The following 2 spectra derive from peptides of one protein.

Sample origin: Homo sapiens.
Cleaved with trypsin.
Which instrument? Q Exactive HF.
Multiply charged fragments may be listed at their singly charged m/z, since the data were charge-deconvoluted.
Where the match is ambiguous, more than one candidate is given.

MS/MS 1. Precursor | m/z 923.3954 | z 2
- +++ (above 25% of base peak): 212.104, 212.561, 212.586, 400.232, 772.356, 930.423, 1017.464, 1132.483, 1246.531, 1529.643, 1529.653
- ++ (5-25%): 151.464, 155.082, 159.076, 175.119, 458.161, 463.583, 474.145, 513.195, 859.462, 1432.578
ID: ASASPGENDSGTGGEEPQR
Estimated confidence: confident
Other possibilities: none close
Labelled peaks:
m/z 1017.464: y10
m/z 1529.643: y15
m/z 930.423: y9
m/z 400.232: y3
m/z 1246.531: y12
m/z 1132.483: y11
m/z 772.356: y7
m/z 212.104: b3-H2O
m/z 1432.578: y14
m/z 513.195: int. PGEND
m/z 159.076: b2
m/z 175.119: y1
m/z 155.082: int. PG

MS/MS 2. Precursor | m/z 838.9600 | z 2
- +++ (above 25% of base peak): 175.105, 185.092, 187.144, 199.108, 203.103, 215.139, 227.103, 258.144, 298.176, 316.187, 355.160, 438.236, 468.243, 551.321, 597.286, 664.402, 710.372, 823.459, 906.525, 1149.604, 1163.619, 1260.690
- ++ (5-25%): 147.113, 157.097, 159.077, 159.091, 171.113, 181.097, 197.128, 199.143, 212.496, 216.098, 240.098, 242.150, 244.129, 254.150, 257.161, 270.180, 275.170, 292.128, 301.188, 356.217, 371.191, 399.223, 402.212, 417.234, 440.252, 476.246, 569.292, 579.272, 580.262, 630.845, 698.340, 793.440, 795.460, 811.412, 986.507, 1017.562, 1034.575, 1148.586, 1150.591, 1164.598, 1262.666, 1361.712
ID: TTITPEQLEILYQK
Estimated confidence: confident
Other possibilities: none close
Labelled peaks:
m/z 298.176: b3-H2O
m/z 355.160: int. PEQ
m/z 597.286: int. PEQLE
m/z 1260.690: y10
m/z 203.103: b2
m/z 710.372: int. PEQLEI
m/z 185.092: b2-H2O
m/z 215.139: int. TI
m/z 551.321: y4
m/z 468.243: int. PEQL
m/z 438.236: y3
m/z 227.103: int. PE
m/z 175.105: a2
m/z 906.525: y7
m/z 1163.619: y9
m/z 258.144: y2-NH3
m/z 664.402: y5
m/z 316.187: b3
m/z 187.144: int. TI-CO
m/z 199.108: int. TP
m/z 1034.575: y8
m/z 275.170: y2
m/z 793.440: y6
m/z 147.113: y1
m/z 417.234: b4
m/z 1017.562: y8-NH3
m/z 197.128: int. TI-H2O
m/z 257.161: y2-H2O
m/z 399.223: b4-H2O
m/z 292.128: int. YQ
m/z 1361.712: y11
m/z 356.217: int. LEI
m/z 371.191: int. EQL
m/z 171.113: int. TP-CO
m/z 181.097: int. TP-H2O
m/z 242.150: int. QL
m/z 630.845: y10++

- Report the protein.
  Zinc finger homeobox protein 3 (ZFHX3, Q15911).